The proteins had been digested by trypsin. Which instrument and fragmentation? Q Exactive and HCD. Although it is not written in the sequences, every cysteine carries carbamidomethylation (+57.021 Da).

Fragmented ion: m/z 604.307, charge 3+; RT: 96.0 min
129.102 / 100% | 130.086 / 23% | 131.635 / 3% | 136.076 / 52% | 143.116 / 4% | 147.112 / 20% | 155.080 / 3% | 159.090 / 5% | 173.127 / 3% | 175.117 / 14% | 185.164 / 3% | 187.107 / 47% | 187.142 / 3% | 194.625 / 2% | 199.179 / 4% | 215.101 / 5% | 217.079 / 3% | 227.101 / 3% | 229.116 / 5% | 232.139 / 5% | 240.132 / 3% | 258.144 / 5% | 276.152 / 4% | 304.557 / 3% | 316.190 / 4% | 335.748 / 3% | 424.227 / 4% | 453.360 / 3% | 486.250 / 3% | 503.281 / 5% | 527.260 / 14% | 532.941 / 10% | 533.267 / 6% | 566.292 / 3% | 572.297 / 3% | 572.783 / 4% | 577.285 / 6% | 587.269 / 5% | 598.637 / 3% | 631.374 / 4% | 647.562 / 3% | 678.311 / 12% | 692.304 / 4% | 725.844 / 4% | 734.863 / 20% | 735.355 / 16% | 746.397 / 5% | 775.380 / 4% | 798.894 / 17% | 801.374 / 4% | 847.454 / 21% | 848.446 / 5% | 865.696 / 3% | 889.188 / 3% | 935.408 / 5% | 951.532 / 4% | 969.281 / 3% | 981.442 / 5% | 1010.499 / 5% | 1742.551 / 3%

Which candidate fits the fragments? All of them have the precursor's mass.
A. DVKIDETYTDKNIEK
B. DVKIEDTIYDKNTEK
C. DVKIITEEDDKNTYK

Answer: A, DVKIDETYTDKNIEK. How many b and y ions does each candidate match? 15 for A, 8 for B and 6 for C.

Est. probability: 99%
Marked peaks:
  147.112 y1
  276.152 y2
  503.281 y4
  631.374 y5
  316.190 y5^2+
  746.397 y6
  847.454 y7
  424.227 y7^2+
  1010.499 y8
  678.311 y11^2+
  734.863 y12^2+
  798.894 y13^2+
  532.941 y13^3+
  848.446 y14^2+
  215.101 b2
  533.267 b9^2+
  129.102 y1-H2O
  130.086 y1-NH3
  258.144 y2-H2O
  486.250 y4-NH3
  725.844 y12-H2O^2+
  187.107 a2
  598.637 parent-NH3^3+
  217.079 int. TD
  229.116 int. ID
  136.076 immonium Y